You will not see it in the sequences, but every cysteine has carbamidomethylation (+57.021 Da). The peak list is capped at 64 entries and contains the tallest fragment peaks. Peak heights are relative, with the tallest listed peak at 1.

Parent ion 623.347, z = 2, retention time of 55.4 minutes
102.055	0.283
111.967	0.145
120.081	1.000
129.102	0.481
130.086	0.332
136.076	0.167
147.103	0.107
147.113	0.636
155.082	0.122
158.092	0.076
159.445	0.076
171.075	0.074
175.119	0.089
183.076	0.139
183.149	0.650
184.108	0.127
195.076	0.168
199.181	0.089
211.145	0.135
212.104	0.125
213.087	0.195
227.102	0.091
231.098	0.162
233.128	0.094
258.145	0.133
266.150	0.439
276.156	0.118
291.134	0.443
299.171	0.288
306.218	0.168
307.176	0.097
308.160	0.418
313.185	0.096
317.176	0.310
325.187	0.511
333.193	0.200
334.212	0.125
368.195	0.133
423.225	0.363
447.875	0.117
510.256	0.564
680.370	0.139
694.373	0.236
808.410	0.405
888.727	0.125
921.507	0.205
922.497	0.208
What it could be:
* NPILNALSFEK [99%]
Modified residues: none | Chemical formula: C57H92N14O17 | Monoisotopic mass: 1244.6765 Da | Backbone bonds with an ion: 8 of 10 | Measured neutral mass: 1244.679 Da
Fragment annotation:
102.055	0.283 (Imm-E)
111.967	0.145 (?)
120.081	1.000 (Imm-F)
129.102	0.481 (y1-18)
130.086	0.332 (y1-17)
136.076	0.167 (?)
147.103	0.107 (?)
147.113	0.636 (y1)
155.082	0.122 (?)
158.092	0.076 (?)
159.445	0.076 (?)
171.075	0.074 (?)
175.119	0.089 (?)
183.076	0.139 (?)
183.149	0.650 (int PI-28)
184.108	0.127 (a2)
195.076	0.168 (b2-17)
199.181	0.089 (?)
211.145	0.135 (int PI)
212.104	0.125 (b2)
213.087	0.195 (?)
227.102	0.091 (?)
231.098	0.162 (?)
233.128	0.094 (?)
258.145	0.133 (y2-18)
266.150	0.439 (?)
276.156	0.118 (y2)
291.134	0.443 (?)
299.171	0.288 (int LNA)
306.218	0.168 (?)
307.176	0.097 (b3-18)
308.160	0.418 (b3-17)
313.185	0.096 (?)
317.176	0.310 (?)
325.187	0.511 (b3)
333.193	0.200 (?)
334.212	0.125 (?)
368.195	0.133 (?)
423.225	0.363 (y3)
447.875	0.117 (?)
510.256	0.564 (y4)
680.370	0.139 (?)
694.373	0.236 (y6)
808.410	0.405 (y7)
888.727	0.125 (?)
921.507	0.205 (y8)
922.497	0.208 (?)

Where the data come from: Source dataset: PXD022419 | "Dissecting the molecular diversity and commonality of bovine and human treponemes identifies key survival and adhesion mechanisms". Sample conditions: organism: Treponema pedis; material: cell pellet. The enzyme used for digestion was trypsin. Spectrometer: Q Exactive.